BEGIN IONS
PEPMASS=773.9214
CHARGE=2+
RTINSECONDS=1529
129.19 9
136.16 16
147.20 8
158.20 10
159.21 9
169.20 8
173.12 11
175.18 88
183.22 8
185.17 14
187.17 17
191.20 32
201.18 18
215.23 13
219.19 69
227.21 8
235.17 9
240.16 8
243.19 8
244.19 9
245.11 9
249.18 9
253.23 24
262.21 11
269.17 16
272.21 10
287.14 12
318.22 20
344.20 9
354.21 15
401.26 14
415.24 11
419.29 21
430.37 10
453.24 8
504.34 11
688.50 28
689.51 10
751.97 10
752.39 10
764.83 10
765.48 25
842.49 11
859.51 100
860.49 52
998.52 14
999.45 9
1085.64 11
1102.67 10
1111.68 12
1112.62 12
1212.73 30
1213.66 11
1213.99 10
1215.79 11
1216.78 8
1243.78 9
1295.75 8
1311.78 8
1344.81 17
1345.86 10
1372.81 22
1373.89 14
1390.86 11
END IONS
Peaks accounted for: y1 175.18, y4 504.34, y8 859.51, y8++ 430.37, b2 219.19, b3 318.22, b4 419.29, b6 688.50, b12 1243.78, b13 1372.81, y1-NH3 158.20, y9-NH3 998.52, y10-NH3 1111.68, y11-NH3 1212.73, y12-NH3 1311.78, b2-H2O 201.18, b4-H2O 401.26, b11-H2O 1112.62, a2 191.20, a11 1102.67, a12 1215.79, a13 1344.81, b8 or y8-NH3 842.49, p-H2O++ 764.83, b6 isotope 689.51, y8 isotope 860.49, y9-NH3 isotope 999.45, y11-NH3 isotope 1213.66, b13 isotope 1373.89
Best candidate: FAVTLRPGSNSIER
ID confidence: 0.99
Calculated mass: 1545.8263 Da
Error: +1.2 ppm
Bond coverage: 7 of 13
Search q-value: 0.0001
Source protein: Hexamerin 70c (Hex70c, A0A8U1C2Y4)
Protein positions: 548-561
Species: Apis mellifera
Observed mass: 1545.828 Da

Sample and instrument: Species sampled: Apis mellifera. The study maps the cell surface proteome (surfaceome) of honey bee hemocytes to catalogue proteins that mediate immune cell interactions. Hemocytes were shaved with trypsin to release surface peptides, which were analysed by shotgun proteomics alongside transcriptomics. Sample details: material: hemocytes; extract: cell-surface tryptic shaving peptides. The sample was digested using trypsin. Fragment spectra were generated by HCD and measured on Orbitrap Exploris 240. Fragment masses are of low resolution, good to about 0.5 m/z.